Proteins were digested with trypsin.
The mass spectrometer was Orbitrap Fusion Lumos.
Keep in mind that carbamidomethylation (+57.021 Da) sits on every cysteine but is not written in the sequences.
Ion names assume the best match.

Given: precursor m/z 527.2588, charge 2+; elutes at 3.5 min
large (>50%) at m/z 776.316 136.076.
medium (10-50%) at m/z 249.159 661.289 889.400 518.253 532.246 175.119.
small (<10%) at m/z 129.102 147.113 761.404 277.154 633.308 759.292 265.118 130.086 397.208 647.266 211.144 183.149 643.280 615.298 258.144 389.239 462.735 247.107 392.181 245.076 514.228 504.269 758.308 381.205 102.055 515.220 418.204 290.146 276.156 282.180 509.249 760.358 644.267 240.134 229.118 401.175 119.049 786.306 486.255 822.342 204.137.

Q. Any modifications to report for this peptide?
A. Modifications to report: none.

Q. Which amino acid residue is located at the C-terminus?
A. K = lysine.

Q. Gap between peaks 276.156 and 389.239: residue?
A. The spacing of 113.083 matches leucine or isoleucine (L/I), whose residue mass is 113.084.

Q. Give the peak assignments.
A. 102.06 (a1) | 129.10 (y1-H2O) | 130.09 (y1-NH3) | 136.08 (imm. Y) | 147.11 (y1) | 258.14 (y2-H2O) | 265.12 (a2) | 276.16 (y2) | 381.21 (y6^2+) | 389.24 (y3) | 462.74 (y7^2+) | 486.26 (y4-H2O) | 504.27 (y4) | 518.25 (precursor-H2O^2+) | 532.25 (b4-H2O) | 615.30 (y5-H2O) | 633.31 (y5) | 647.27 (b5-H2O) | 760.36 (b6-H2O) | 761.40 (y6) | 889.40 (b7-H2O)

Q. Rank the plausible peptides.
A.
1. EYKEDLEK	99%

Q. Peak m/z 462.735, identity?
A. For m/z 462.735, the assignment is y7^2+: the last 7 residues (YKEDLEK), charge 2+.

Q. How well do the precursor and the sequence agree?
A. Calculated m/z 527.2586 implies an error of +0.4 ppm.

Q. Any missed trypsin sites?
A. n = 1; after K3.

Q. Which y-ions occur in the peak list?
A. y1, y2, y3, y4, y5, y6 and y7.